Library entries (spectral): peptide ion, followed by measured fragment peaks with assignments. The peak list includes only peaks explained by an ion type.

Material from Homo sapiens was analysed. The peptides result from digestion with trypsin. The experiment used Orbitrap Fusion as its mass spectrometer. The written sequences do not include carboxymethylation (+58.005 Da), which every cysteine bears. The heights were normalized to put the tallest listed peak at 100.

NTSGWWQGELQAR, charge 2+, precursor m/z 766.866
moz: 159.092 h: 27 ann: immonium W
moz: 175.120 h: 14 ann: y1
moz: 188.104 h: 15 ann: a2
moz: 199.073 h: 9 ann: b2-NH3
moz: 216.098 h: 40 ann: b2
moz: 246.156 h: 12 ann: y2
moz: 331.141 h: 9 ann: int. SGW
moz: 342.143 h: 16 ann: b4-H2O
moz: 360.154 h: 11 ann: b4
moz: 374.217 h: 12 ann: y3
moz: 487.304 h: 20 ann: y4
moz: 501.214 h: 8 ann: int. WQGE
moz: 518.238 h: 9 ann: a5
moz: 546.237 h: 8 ann: b5
moz: 673.368 h: 60 ann: y6
moz: 783.422 h: 14 ann: y7-H2O
moz: 801.429 h: 58 ann: y7
moz: 987.507 h: 100 ann: y8
moz: 1173.581 h: 17 ann: y9
moz: 1230.611 h: 19 ann: y10
moz: 1317.642 h: 17 ann: y11
Chance of being right: 99%

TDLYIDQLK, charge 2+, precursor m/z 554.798
moz: 129.102 h: 49 ann: y1-H2O
moz: 130.086 h: 20 ann: y1-NH3
moz: 136.076 h: 69 ann: immonium Y
moz: 147.113 h: 37 ann: y1
moz: 189.087 h: 32 ann: a2
moz: 217.082 h: 75 ann: b2
moz: 260.197 h: 22 ann: y2
moz: 330.168 h: 26 ann: b3
moz: 357.178 h: 28 ann: int. IDQ
moz: 388.260 h: 16 ann: y3
moz: 503.286 h: 43 ann: y4
moz: 520.245 h: 12 ann: int. YIDQ
moz: 546.293 h: 15 ann: precursor-NH3^2
moz: 616.371 h: 72 ann: y5
moz: 779.435 h: 100 ann: y6
moz: 892.517 h: 45 ann: y7
moz: 1007.560 h: 15 ann: y8
Chance of being right: 99%

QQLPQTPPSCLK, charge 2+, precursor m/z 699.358
moz: 129.102 h: 28 ann: y1-H2O
moz: 130.087 h: 6 ann: y1-NH3
moz: 147.112 h: 15 ann: y1
moz: 226.119 h: 20 ann: int. PQ
moz: 239.115 h: 21 ann: b2-H2O
moz: 240.098 h: 29 ann: b2-NH3
moz: 257.126 h: 30 ann: b2
moz: 327.167 h: 23 ann: int. PQT
moz: 352.200 h: 21 ann: b3-H2O
moz: 353.183 h: 7 ann: b3-NH3
moz: 370.210 h: 22 ann: b3
moz: 505.753 h: 7 ann: y9-H2O^2
moz: 506.253 h: 7 ann: y9-NH3^2
moz: 514.763 h: 22 ann: y9^2
moz: 605.303 h: 12 ann: y5
moz: 684.339 h: 10 ann: y6-H2O
moz: 690.358 h: 20 ann: precursor-H2O^2
moz: 690.860 h: 35 ann: precursor-NH3^2
moz: 702.355 h: 90 ann: y6
moz: 803.405 h: 30 ann: y7
moz: 913.454 h: 7 ann: y8-H2O
moz: 1028.516 h: 100 ann: y9
moz: 1141.603 h: 15 ann: y10
Chance of being right: 99%